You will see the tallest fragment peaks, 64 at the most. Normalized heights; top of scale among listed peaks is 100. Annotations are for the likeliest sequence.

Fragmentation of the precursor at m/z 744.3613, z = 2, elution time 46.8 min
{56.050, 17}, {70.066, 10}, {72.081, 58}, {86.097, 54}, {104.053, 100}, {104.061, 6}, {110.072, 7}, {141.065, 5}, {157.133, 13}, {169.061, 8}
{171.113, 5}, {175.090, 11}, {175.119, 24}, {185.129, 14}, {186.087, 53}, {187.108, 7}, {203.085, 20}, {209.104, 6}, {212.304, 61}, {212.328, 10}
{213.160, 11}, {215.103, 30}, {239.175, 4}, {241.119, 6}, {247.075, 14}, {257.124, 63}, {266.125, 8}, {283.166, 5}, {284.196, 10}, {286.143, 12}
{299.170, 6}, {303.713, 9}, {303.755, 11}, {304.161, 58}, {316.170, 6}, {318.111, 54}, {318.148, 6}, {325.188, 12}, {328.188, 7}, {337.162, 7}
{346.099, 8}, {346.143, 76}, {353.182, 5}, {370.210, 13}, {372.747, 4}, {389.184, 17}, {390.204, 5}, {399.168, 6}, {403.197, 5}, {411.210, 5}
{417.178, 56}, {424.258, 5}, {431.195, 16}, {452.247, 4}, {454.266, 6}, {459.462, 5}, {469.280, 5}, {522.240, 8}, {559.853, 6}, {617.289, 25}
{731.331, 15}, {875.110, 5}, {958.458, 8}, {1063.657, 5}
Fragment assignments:
104.053: imm(M)
346.143: b3
304.161: y2
72.081: imm(V)
417.178: b4
86.097: imm(L/I)
318.111: DMA internal
215.103: b2
617.289: y5
175.119: y1
203.085: MA internal
389.184: a4
431.195: DMAI internal
731.331: y6
185.129: AI internal
247.075: DM internal
157.133: AI-CO internal
325.188: INP internal
175.090: MA-CO internal
70.066: imm(P)
958.458: y9
187.108: a2
316.170: MAI internal
399.168: b4-H2O
299.170: AIGG internal
318.148: a3
171.113: IG internal
Best candidate: VDMAIGGINPTDER (confidence 99%)
Molecular formula: C61H102N18O23S; Calculated mass: 1486.7086 Da; Backbone bonds with an ion: 8 of 13; Organism: Fructobacillus tropaeoli; Neutral mass: 1486.708 Da

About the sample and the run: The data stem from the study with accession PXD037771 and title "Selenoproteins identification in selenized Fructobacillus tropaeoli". Taxonomy: Fructobacillus tropaeoli. Conditions of this sample: strain: CRL 2034; material: cell-free extract; medium: MRSf; time: 24 h growth; extract: size-exclusion chromatography selenium peak fraction, trypsin digest. For digestion, trypsin was used. Fragment spectra were generated by HCD and measured on Q Exactive HF.